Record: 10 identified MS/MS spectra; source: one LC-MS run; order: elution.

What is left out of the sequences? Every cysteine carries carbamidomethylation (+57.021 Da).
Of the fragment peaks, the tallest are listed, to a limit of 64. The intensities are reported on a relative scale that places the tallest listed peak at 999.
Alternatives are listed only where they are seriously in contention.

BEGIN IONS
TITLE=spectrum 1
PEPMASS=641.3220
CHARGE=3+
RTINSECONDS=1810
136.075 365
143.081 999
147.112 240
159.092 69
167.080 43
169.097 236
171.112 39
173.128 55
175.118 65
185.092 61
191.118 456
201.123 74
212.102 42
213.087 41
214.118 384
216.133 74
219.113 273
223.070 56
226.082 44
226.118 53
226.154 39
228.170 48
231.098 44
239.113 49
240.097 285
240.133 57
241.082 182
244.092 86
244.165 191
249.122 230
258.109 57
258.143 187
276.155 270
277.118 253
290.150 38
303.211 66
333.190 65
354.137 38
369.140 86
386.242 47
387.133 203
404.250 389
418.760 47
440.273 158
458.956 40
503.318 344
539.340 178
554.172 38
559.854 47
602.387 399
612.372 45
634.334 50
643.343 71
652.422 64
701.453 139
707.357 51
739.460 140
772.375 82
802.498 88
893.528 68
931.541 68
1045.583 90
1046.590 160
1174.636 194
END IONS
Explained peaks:
143.081,b2
191.118,int. AF-CO
602.387,y5
404.250,y3
214.118,b3
503.318,y4
240.097,int. EQ-H2O
219.113,int. AF
276.155,y2
277.118,int. FE
147.112,y1
249.122,int. FE-CO
1174.636,y10
258.143,y2-H2O
1046.590,y9 13C
701.453,y6
1045.583,y9
802.498,y7
244.092,int. EN
772.375,y13-NH3^2
201.123,int. TV
931.541,y8
258.109,int. EQ
173.128,int. TV-CO
707.357,y12-H2O^2
228.170,int. VK
386.242,y3-H2O
231.098,int. ET
226.082,int. EN-H2O
213.087,int. ET-H2O
290.150,int. AAF
ID: AAAFEEQENETVVVKEK selected as M+1 - 90%
Intensity explained: 67%; Stretches of unproven order: F4-Q7

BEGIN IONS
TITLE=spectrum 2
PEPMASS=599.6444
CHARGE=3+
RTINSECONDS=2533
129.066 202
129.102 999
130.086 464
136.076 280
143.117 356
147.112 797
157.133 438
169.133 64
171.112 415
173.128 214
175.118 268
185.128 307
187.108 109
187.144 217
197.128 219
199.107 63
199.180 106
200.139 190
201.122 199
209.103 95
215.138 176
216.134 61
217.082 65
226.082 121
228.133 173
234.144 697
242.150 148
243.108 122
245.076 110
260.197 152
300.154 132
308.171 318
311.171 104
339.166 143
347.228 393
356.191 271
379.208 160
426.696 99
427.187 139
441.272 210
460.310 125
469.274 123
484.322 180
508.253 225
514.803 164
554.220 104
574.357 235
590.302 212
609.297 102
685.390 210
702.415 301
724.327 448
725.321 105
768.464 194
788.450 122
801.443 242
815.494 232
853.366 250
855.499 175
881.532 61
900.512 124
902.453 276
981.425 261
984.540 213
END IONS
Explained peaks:
129.102,y1-H2O
147.112,y1
234.144,y2
130.086,y1-NH3
724.327,b7
171.112,b2
347.228,y3
143.117,a2
308.171,b3
702.415,y6
356.191,int. LQN
981.425,b9
853.366,b8
574.357,y5
815.494,y7
508.253,b5
173.128,int. IS-CO
685.390,y6-NH3
201.122,int. IS
200.139,int. NI-CO
228.133,int. NI
379.208,b4
242.150,int. QL
427.187,b8^2
460.310,y4
469.274,int. LQNI
243.108,int. QN
245.076,int. DE
609.297,b6
209.103,int. HA
217.082,int. TD
216.134,y2-H2O
ID: LGHAETDEQLQNIISK selected as M+1 - 90%
Intensity explained: 61%; Stretches of unproven order: L1-G2

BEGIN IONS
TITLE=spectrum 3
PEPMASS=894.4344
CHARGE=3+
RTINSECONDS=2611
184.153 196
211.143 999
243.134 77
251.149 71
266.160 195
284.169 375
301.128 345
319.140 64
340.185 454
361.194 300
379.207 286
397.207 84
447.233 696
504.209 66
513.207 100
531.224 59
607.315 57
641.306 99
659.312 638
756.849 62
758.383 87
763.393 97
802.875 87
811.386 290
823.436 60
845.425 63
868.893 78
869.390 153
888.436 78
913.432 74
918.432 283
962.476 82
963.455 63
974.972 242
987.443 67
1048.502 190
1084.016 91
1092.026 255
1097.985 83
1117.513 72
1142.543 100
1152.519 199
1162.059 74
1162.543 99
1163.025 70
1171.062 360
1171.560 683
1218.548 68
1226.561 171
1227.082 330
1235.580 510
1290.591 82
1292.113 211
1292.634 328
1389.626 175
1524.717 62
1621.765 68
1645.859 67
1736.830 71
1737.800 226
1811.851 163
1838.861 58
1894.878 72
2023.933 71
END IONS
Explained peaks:
211.143,b2
447.233,y3
1171.560,y20^2 13C
659.312,y5
1235.580,y21^2
340.185,b3
284.169,y2
1171.062,y20^2
301.128,int. YH
1227.082,y21-NH3^2
811.386,y13^2
1092.026,y18^2
974.972,y16^2
1292.113,y22^2
1152.519,y9
266.160,y2-H2O
1048.502,y17^2
1226.561,y21-H2O^2
869.390,y14^2 13C
1142.543,y19^2
513.207,int. PDYH
1162.543,y20-NH3^2
641.306,y5-H2O
802.875,y13-NH3^2
758.383,y6
397.207,b4
1290.591,y10-H2O
868.893,y14^2
888.436,p-NH3^3
243.134,int. LE
1162.059,y20-H2O^2
1621.765,y13
845.425,b8
ID: PLEGTSFIVDQANRPHCVPDYHK selected as M+1 - 90%
Intensity explained: 70%; Stretches of unproven order: Q11-R14, P15-C17, P19-D20, H22-K23

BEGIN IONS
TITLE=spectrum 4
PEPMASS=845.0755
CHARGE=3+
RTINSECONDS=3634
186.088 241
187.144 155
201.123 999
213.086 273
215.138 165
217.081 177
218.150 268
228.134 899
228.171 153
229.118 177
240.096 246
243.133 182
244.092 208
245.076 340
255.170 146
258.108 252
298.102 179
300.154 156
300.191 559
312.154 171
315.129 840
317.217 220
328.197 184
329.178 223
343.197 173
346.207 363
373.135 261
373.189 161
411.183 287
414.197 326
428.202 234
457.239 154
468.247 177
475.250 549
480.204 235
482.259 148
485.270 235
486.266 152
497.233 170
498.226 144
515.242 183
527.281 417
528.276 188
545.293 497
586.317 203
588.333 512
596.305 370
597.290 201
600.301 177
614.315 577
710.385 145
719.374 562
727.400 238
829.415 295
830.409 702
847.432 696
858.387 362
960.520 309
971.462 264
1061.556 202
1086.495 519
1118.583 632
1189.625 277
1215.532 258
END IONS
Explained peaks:
201.123,y2-NH3
830.409,y7-NH3
847.432,y7
1118.583,y10
719.374,y6
475.250,y4
1086.495,b9
588.333,y5
346.207,y3
858.387,b7
245.076,int. DE
960.520,y8
829.415,y7-H2O
1189.625,y11
218.150,y2
971.462,b8
373.135,int. DQE
1215.532,b10
258.108,int. QE
240.096,int. QE-H2O
329.178,y3-NH3
244.092,int. DQ
586.317,y11-H2O^2
1061.556,y9
328.197,y3-H2O
243.133,int. EL
217.081,int. DE-CO
229.118,int. LD
600.301,b5
343.197,b3
215.138,int. TI
373.189,int. IQM
187.144,int. TI-CO
457.239,y4-H2O
228.171,b2
ID: VKDQEEELDEQAGTIQMLEQAK selected as M+1 - 90%
Intensity explained: 57%; Stretches of unproven order: V1-K2, Q4-E5, A21-K22

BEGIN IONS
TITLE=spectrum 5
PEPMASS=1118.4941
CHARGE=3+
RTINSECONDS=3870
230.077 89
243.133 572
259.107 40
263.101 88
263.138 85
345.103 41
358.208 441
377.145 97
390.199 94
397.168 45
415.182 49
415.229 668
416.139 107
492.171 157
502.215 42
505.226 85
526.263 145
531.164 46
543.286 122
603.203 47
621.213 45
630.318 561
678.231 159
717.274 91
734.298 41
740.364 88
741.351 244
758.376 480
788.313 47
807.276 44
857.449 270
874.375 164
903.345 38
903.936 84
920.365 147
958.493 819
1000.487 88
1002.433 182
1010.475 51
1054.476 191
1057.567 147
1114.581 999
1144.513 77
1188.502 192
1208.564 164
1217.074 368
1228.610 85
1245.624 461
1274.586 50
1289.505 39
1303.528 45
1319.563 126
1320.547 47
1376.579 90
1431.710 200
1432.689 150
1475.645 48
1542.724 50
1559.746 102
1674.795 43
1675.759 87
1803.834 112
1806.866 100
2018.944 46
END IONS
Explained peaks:
1114.581,y12
958.493,y10
415.229,y5
243.133,b2
630.318,y7
758.376,y8
1245.624,y13
358.208,y4
1217.074,y23^2
857.449,y9
741.351,y8-NH3
1431.710,y14
1208.564,y23-NH3^2
492.171,int. FDND
920.365,b8
1057.567,y11
526.263,y6-NH3
543.286,y6
1803.834,y17
416.139,int. DNDA
1559.746,y15
377.145,int. FDN
390.199,b3
717.274,b6-NH3
230.077,int. DN
263.101,int. FD
740.364,y8-H2O
505.226,b4
1228.610,y13-NH3
1542.724,y15-NH3
1274.586,y24^2
415.182,int. PTSE
788.313,b7-NH3
2018.944,y19
1674.795,y16
502.215,int. PTSES
734.298,b6
345.103,int. DND
903.345,b8-NH3
ID: IEFDNDADPTSESKEDQWMGVTVQSQGPGGK selected as M+1 - 85% or something else - 15%
Intensity explained: 79%; Stretches of unproven order: I1-E2, N5-D6, P9-E12, S13-K14, P28-K31

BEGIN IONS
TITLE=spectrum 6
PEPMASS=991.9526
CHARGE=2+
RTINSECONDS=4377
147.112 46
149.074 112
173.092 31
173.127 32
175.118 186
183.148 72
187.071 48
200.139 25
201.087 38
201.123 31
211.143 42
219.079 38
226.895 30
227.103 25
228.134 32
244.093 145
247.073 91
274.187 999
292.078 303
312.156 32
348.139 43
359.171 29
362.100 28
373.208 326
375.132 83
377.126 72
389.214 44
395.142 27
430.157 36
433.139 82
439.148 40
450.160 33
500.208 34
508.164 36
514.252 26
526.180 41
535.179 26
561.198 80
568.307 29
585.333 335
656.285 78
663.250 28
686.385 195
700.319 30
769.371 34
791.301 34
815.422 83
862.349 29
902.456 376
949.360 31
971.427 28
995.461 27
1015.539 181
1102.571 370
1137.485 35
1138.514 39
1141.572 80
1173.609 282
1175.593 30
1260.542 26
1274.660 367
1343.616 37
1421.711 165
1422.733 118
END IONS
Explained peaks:
274.187,y2
902.456,y8
1102.571,y10
1274.660,y12
585.333,y5
373.208,int. TASI
1173.609,y11
686.385,y6
175.118,y1
1015.539,y9
1421.711,y13
244.093,int. DQ
247.073,int. DM
815.422,y7
375.132,int. MDQ
433.139,b4
561.198,b5
187.071,b2
389.214,y3
219.079,int. DM-CO
791.301,b7-H2O
312.156,int. PVD
173.127,int. SI-CO
173.092,int. TA
949.360,b9-H2O
201.123,int. SI
862.349,b8-H2O
568.307,y5-NH3
362.100,int. DMD
ID: ADMDQFTASISETPVDVR selected as M+1 - 90%
Intensity explained: 73%; Stretches of unproven order: A1-D2, M3-D4, P14-V15

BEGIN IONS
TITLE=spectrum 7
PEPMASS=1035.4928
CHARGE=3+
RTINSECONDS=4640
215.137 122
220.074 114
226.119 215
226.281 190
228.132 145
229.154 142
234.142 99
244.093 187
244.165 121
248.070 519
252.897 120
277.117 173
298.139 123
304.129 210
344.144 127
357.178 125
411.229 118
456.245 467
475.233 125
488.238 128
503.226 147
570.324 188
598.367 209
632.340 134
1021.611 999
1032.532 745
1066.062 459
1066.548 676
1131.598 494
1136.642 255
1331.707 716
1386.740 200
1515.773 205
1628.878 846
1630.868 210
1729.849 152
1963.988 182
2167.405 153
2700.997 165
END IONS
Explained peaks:
1628.878,y15
1032.532,y9
1331.707,y12
248.070,b2
1131.598,y10
1066.062,y20^2
226.119,int. PAG
503.226,int. PAGYN
632.340,y5
220.074,a2
ID: SCFEYTANPAGYNPSISIVGTLEAEKER selected as M+1 - 85% or something else - 15%
Intensity explained: 41%; Stretches of unproven order: S1-C2, F3-N8, P9-N13, P14-I16, S17-I18, G20-E23, A24-R28

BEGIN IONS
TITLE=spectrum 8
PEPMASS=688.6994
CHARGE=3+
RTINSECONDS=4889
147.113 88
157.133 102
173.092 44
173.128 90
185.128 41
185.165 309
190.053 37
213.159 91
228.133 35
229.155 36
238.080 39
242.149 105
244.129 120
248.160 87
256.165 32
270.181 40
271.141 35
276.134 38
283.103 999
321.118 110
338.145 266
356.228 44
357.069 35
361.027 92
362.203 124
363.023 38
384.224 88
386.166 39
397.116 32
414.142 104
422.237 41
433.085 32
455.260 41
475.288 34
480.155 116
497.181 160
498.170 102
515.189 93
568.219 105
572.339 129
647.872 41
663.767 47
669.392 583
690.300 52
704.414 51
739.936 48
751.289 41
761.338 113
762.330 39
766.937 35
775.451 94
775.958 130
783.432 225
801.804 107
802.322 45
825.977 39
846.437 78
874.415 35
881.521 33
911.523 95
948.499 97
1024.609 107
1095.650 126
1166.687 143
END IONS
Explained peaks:
283.103,b3
669.392,y6
783.432,y7
497.181,b5-H2O
1166.687,y11
775.958,y15^2 13C
572.339,y5
1095.650,y10
362.203,y3
244.129,int. TAA
1024.609,y9
242.149,int. LQ
568.219,b6-H2O
414.142,b4
498.170,b5-NH3
157.133,int. AL-CO
911.523,y8
775.451,y15^2
515.189,b5
384.224,int. AALQ
147.113,y1
248.160,y2
704.414,y13^2
739.936,y14^2
356.228,int. LKN
173.092,y3-NH3^2
647.872,y12^2
185.128,int. AL
422.237,int. NPPI
825.977,y16^2
228.133,int. IN
766.937,y15-NH3^2
271.141,int. QAA
475.288,y4
397.116,b4-NH3
256.165,int. AAL
ID: (-17.03)-QGNMTAALQAALKNPPINTK - 99%
Precursor mass error: -3.4 ppm; Intensity explained: 68%; Stretches of unproven order: Q1-N3

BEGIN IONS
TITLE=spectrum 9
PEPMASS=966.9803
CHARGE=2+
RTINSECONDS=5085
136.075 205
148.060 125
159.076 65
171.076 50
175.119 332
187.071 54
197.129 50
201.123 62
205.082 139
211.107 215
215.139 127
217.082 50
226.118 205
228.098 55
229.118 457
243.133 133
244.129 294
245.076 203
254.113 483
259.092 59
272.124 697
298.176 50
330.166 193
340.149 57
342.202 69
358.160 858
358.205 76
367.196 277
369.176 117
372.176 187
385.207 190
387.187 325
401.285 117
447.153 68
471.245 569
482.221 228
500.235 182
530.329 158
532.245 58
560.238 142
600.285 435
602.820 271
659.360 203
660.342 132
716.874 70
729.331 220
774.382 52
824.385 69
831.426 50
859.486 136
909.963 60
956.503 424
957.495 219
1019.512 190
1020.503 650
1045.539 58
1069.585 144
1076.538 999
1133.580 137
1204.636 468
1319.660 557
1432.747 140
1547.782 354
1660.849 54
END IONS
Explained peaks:
1076.538,y9
358.160,int. VEE
471.245,int. VEEL
1319.660,y11
1204.636,y10
1547.782,y13
175.119,y1
387.187,int. GTLD
602.820,y10^2
729.331,b7
659.360,y5
330.166,int. TLD
1019.512,y8
372.176,int. EEL
530.329,y4
1432.747,y12
859.486,y7
660.342,y11^2
401.285,y3
716.874,y12^2
342.202,int. LDL
909.963,y16^2
340.149,int. VEE-H2O
1660.849,y14
774.382,y13^2
ID: (+43.01)-AGTLDLDKGCTVEELLR - 90%
Precursor mass error: -8.4 ppm; Intensity explained: 48%; Stretches of unproven order: G2-T3, T11-V12

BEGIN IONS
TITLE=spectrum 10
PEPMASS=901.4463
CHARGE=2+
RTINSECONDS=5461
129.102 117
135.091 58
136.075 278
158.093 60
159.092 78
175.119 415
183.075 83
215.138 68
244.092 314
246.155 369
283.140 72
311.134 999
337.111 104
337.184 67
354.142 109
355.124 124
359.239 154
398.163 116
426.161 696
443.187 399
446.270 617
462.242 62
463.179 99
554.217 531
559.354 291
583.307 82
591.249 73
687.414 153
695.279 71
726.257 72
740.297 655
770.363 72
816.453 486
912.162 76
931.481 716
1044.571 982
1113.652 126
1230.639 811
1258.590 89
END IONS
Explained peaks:
311.134,b3-NH3
1044.571,y9
1230.639,y10
931.481,y8
426.161,b4-NH3
740.297,b6-NH3
446.270,y4
554.217,b5-NH3
816.453,y7
175.119,y1
443.187,b4
246.155,y2
244.092,int. QD
559.354,y5
359.239,y3
687.414,y6
183.075,b2-NH3
159.092,immonium W
158.093,y1-NH3
ID: QAQDQWLDEQLSIAR selected as M+1 - 90%
Intensity explained: 82%; Stretches of unproven order: Q1-D4

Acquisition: Sample source (organism): Homo sapiens. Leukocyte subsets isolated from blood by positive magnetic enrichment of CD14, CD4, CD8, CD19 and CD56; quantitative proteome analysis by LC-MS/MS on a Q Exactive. Sample conditions: clinical group: rheumatoid arthritis; material: CD14+ monocytes; treatment: tocilizumab; time: 4 months; method: LC-MS/MS Q Exactive. The protein sample was treated with trypsin for digestion. Fragmentation method: HCD.